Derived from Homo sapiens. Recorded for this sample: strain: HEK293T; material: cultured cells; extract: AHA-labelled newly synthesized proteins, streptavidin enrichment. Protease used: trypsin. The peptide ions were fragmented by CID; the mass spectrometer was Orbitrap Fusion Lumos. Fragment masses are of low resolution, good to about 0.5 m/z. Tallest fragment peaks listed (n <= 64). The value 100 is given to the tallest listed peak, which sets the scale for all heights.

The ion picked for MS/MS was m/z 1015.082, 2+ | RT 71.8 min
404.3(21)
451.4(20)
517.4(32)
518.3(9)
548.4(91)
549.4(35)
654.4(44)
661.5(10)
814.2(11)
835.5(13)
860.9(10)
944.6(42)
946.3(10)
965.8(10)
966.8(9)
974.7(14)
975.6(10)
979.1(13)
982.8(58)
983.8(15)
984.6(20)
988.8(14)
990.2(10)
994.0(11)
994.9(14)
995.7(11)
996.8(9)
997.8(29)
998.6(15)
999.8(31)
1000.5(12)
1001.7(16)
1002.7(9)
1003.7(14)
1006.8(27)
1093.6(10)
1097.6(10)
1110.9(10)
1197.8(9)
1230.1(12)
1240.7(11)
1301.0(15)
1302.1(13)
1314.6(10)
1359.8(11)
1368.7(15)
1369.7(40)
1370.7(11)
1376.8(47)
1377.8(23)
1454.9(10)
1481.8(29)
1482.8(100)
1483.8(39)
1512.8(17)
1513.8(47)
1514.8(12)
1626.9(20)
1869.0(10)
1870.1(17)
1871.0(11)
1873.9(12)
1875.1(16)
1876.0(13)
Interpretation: (tmtpro)-VLPSNYNFEIPK(tmtpro), probability 90%
Theoretical neutral mass: 2028.1541 Da
Share of listed intensity explained: 21%
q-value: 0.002
Species: Homo sapiens
Residues whose order the peaks leave open: P3-E9
Annotation:
| m/z | ion |
|---|---|
| 548.4 | y2 |
| 549.4 | y2 isotope |
| 517.4 | b2 |
| 1481.8 | b10 |
| 404.3 | b1 |
| 451.4 | y1 |
| 1512.8 | y10 |
| 1368.7 | b9 |
| 661.5 | y3 |
| 518.3 | b2 isotope |